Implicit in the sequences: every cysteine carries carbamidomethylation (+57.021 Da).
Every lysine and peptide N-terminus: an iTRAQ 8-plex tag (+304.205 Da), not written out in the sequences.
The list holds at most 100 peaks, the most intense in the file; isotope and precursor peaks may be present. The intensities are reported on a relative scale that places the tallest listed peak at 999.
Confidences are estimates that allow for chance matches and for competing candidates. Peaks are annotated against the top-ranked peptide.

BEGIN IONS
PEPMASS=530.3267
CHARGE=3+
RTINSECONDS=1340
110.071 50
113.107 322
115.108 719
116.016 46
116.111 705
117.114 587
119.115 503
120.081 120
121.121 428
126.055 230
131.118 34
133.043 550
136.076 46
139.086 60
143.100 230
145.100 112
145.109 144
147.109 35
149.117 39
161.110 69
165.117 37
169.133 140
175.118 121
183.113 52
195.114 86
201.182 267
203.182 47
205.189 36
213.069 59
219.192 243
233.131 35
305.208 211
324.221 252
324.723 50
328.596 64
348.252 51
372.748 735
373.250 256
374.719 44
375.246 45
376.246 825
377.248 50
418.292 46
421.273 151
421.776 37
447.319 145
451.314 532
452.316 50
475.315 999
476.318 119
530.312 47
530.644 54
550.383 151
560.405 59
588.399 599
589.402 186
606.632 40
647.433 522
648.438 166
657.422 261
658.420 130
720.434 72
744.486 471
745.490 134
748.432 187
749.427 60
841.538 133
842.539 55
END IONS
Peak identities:
451.314  y1
550.383  y2
647.433  y3
324.221  y3²⁺
744.486  y4
372.748  y4²⁺
841.538  y5
421.273  y5²⁺
376.246  b1
475.315  b2
588.399  b3
748.432  b4
348.252  a1
447.319  a2
560.405  a3
720.434  a4
133.043  C(cam) immonium
305.208  cleaved tag
113.107  reporter
115.108  reporter
116.111  reporter
117.114  reporter
119.115  reporter
121.121  reporter
324.723  y3²⁺ isotope
373.250  y4²⁺ isotope
377.248  b1 isotope
421.776  y5²⁺ isotope
452.316  y1 isotope
476.318  b2 isotope
589.402  b3 isotope
648.438  y3 isotope
745.490  y4 isotope
842.539  y5 isotope
Shortlist: {"AVLCPPPVK": "confident, 99%"}
Mods: only the fixed ones | Formula: C59[13C]14H125N17[15N]2O17S | Calculated mass: 1587.9632 Da | Precursor mass error: -3.1 ppm | Matched intensity: 78% | Cleavages seen: 8 of 8 | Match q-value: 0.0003 | Source protein: small monomeric GTPase (A0A0K0YD76) | Species: Ctenopharyngodon idella | Precursor neutral mass: 1587.958 Da | Order not fixed by the main ion series: none

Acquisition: The peptides come from proteins digested with trypsin. Instrument | Q Exactive.